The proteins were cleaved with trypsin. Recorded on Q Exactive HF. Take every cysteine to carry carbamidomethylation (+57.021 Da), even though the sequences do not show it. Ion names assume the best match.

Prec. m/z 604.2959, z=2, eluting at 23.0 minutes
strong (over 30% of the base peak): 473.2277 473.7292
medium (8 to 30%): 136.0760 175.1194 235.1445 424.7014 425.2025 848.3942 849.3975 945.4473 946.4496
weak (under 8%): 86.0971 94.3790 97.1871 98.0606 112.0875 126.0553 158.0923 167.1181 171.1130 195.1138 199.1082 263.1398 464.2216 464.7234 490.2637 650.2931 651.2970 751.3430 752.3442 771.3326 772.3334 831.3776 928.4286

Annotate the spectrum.
175.1194 y1 +R | 490.2637 y4 +SLD | 650.2931 y5 +C | 751.3430 y6 +T | 848.3942 y7 +P | 424.7014 y7++ | 945.4473 y8 +P | 473.2277 y8++ | 263.1398 b2 +YV | 158.0923 y1-NH3 | 928.4286 y8-NH3 | 464.2216 y8-H2O++ | 235.1445 a2 | 167.1181 internal-PP-CO | 171.1130 internal-PT-CO | 195.1138 internal-PP | 199.1082 internal-PT | 86.0971 imm. L/I | 112.0875 imm. R-NH3 | 136.0760 imm. Y

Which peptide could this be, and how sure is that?
YVPPTCSLDR
Assignment confidence: high, 99%

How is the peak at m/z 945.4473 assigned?
Identity of m/z 945.4473: y8 - the last 8 residues (PPTCSLDR), charge 1+.